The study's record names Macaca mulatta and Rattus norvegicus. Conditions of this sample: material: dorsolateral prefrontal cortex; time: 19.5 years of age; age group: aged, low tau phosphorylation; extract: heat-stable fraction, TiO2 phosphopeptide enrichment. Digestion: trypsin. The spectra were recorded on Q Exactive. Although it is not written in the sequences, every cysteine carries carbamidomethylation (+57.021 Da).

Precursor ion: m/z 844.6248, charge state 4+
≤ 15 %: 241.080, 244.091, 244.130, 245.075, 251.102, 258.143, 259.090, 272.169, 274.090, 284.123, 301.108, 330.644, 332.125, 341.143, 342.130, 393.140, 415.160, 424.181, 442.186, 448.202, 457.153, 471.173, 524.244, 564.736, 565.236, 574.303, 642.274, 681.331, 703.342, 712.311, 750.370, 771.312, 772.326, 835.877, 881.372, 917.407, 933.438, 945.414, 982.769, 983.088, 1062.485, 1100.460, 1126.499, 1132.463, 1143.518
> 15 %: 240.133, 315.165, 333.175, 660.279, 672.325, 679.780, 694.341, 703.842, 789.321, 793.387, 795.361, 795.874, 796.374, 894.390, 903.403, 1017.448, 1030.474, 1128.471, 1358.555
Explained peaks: y6 = 660.279, y12 = 1358.555, y7 = 789.321, y12++ = 679.780, y3 = 333.175, b8-NH3 = 1030.474, y3-H2O = 315.165, b13++ = 795.361, b7 = 933.438, int. PED = 342.130, y10 = 1132.463, y20++ = 1100.460, b16++ = 945.414, y6-H2O = 642.274, int. EPDD = 457.153, y7-H2O = 771.312, y14++ = 772.326, y4 = 448.202, b8++ = 524.244, y6++ = 330.644
Leading candidate: (ac)-MEKPYNKNEGNLENEGKPEDEVEPDDEGK, good
Modified residues: acetylation on the N-terminus
Share of listed intensity explained: 40%
Cleavages seen: 12 of 28
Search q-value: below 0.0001
Stretches of unproven order: M1-K7, G10-E13, N14-E15, P18-E19, D20-V22, P24-D25, E27-K29